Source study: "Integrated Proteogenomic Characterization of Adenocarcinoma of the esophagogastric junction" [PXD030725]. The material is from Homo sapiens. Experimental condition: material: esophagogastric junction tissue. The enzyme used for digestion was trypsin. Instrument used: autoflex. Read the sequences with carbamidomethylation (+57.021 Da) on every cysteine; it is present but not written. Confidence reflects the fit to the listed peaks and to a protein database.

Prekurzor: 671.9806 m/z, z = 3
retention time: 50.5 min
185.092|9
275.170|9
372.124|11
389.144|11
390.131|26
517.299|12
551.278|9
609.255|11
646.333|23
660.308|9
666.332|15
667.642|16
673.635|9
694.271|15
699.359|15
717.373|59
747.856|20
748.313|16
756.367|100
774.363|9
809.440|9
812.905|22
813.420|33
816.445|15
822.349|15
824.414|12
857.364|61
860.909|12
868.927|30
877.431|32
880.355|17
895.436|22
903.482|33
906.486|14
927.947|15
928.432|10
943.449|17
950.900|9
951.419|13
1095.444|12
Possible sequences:
1. EMEIN[+0.9840]DHQLSVAELEQK | favoured
2. EMEINDHQ[+0.9840]LSVAELEQK | outside chance
Same sequence; the site is what is uncertain.
Protein match: Potassium-transporting ATPase alpha chain 1 (ATP4A, P20648); Residues: 49-65; Protein's organism: Homo sapiens; Precursor neutral mass: 2012.920 Da
Peak assignments (best match): y2 at 275.17, y4 at 517.30, y5 at 646.33, y6 at 717.37, y7 at 816.45, y8 at 903.48, y13++ at 756.37, y14++ at 812.91, y15++ at 877.43, b3 at 390.13, y6-H2O at 699.36, y13-NH3++ at 747.86, y15-NH3++ at 868.93, b3-H2O at 372.12